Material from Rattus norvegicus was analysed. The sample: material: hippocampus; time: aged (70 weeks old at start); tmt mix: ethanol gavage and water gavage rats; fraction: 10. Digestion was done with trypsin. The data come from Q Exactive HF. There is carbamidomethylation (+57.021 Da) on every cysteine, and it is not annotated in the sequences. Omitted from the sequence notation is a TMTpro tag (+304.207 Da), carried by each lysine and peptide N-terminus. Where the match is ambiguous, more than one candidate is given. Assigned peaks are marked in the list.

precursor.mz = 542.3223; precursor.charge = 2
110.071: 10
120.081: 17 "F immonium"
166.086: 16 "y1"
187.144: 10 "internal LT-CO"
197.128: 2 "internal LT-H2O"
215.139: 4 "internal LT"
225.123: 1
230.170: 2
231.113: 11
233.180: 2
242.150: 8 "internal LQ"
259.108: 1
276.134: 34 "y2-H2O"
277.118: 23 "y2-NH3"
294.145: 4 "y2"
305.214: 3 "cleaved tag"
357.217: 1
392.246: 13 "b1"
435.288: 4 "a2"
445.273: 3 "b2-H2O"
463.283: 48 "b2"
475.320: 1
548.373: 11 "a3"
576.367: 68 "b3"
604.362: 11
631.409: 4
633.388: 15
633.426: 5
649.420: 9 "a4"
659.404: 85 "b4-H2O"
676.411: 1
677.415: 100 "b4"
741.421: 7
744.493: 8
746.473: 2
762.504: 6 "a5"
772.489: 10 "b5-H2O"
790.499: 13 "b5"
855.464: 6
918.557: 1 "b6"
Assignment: SALTLQF
Match probability: 95%
Elemental formula: C44[13C]7H83N9[15N]2O14
Precursor error: +0.4 ppm
Bond coverage: 6 of 6
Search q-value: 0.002
Precursor neutral mass: 1082.630 Da